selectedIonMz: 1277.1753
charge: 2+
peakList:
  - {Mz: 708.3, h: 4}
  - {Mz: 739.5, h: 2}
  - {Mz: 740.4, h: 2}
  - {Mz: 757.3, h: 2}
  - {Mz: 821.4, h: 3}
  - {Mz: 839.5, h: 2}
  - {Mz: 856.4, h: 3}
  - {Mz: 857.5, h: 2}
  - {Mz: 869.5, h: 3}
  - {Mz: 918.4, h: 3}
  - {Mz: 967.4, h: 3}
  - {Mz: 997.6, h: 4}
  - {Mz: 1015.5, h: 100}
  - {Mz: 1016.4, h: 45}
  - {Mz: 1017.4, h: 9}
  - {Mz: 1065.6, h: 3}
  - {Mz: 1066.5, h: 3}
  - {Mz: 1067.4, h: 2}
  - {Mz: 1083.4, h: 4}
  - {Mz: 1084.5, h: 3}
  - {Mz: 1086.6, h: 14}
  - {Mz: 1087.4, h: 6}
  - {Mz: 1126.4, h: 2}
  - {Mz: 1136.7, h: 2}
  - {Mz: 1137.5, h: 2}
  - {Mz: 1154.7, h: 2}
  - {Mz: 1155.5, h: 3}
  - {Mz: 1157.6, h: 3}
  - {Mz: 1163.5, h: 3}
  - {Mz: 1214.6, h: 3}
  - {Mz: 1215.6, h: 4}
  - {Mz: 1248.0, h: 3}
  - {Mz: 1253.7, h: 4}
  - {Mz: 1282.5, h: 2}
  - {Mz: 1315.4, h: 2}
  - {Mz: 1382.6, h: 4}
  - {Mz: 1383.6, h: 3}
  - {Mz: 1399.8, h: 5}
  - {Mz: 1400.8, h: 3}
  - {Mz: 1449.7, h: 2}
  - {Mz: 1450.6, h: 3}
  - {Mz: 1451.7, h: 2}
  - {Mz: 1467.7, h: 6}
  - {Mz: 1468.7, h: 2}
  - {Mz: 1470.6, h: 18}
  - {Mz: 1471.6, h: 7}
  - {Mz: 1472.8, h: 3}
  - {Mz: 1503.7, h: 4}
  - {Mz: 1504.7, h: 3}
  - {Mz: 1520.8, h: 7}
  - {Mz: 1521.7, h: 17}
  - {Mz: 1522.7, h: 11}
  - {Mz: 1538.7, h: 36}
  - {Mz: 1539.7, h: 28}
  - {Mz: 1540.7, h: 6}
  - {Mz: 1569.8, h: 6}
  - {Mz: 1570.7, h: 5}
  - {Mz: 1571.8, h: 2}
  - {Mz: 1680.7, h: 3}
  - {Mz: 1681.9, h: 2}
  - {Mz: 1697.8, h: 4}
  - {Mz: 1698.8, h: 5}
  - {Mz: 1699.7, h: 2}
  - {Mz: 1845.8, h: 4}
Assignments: 708.3 [y6], 740.4 [b8-NH3], 757.3 [b8], 821.4 [y7], 856.4 [b9], 918.4 [y8], 967.4 [b10-NH3], 1015.5 [y9], 1016.4 [y9 13C], 1065.6 [b11-H2O], 1066.5 [b11-NH3], 1067.4 [b11-NH3 13C], 1083.4 [b11], 1084.5 [b11 13C], 1086.6 [y10], 1087.4 [y10 13C], 1137.5 [b12-NH3], 1157.6 [y11], 1214.6 [y12], 1382.6 [y14-NH3], 1383.6 [y14-NH3 13C], 1449.7 [b16-H2O], 1450.6 [b16-NH3], 1451.7 [b16-NH3 13C], 1467.7 [b16], 1468.7 [b16 13C], 1470.6 [y15], 1471.6 [y15 13C], 1520.8 [b17-H2O], 1521.7 [b17-NH3], 1522.7 [b17-NH3 13C], 1538.7 [b17], 1539.7 [b17 13C], 1569.8 [y16], 1570.7 [y16 13C], 1680.7 [y17-NH3], 1681.9 [y17-NH3 13C], 1697.8 [y17], 1698.8 [y17 13C], 1845.8 [b20]
Proposed sequence: VSQLTGGNVQVAQGGAAPPLTMDTIK
Probability: 0.99
Chemical formula: C109H185N31O37S
Monoisotopic mass: 2552.3268 Da
Precursor mass error: +3.6 ppm
Matched intensity: 83%
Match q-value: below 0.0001
Observed mass: 2552.336 Da
Stretches of unproven order: V1-N8, A12-G14, T21-K26

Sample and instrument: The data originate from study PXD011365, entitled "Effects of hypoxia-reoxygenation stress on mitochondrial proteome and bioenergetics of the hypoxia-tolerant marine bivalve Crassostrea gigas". This sample is of Magallana gigas origin. The study asks how hypoxia-reoxygenation stress changes mitochondrial function and the mitochondrial proteome and phosphoproteome of the hypoxia-tolerant Pacific oyster. Gill mitochondria from oysters exposed to normoxia (control), 24 h hypoxia, or hypoxia followed by 1 h reoxygenation were analysed. Total mitochondrial proteome (n=3 per condition) and phosphoprotein-enriched fractions (n=5 per condition) were measured. Experimental condition: material: gill mitochondria; extract: phosphoprotein-enriched mitochondrial proteins. Peptides were generated by digestion with trypsin. Fragment m/z values are accurate only to about 0.5.